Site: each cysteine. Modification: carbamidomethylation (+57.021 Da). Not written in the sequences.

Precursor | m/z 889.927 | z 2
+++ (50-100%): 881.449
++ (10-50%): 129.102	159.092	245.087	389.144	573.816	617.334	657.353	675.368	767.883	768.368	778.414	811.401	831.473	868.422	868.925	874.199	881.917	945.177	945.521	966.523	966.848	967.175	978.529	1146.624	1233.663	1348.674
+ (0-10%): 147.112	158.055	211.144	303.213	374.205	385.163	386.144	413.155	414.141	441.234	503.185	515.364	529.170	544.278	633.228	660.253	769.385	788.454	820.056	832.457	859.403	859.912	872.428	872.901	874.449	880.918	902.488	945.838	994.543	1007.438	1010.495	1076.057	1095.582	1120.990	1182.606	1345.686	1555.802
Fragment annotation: y1 147.112, y2 303.213, y4 515.364, y7 831.473, y8 978.529, y10 1146.624, y10++ 573.816, y11 1233.663, y11++ 617.334, y12 1348.674, y13++ 767.883, y14++ 811.401, b1 158.055, b2 245.087, b5 633.228, y1-H2O 129.102, b3-H2O 413.155, b3-NH3 414.141, b4-NH3 529.170, parent-H2O++ 880.918, int. SWD 389.144, immonium W 159.092
Candidate sequences:
#1 [+43.0058]-NSWDSPAFSNDVIRK (firm)
Chemical formula: C77H115N23O26
From protein: IQ motif and SEC7 domain-containing protein 1 (IQSEC1, Q6DN90)
Organism: Homo sapiens
Measured neutral mass: 1777.839 Da

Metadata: Sample from Homo sapiens. Proteins were digested with trypsin. These are HCD spectra.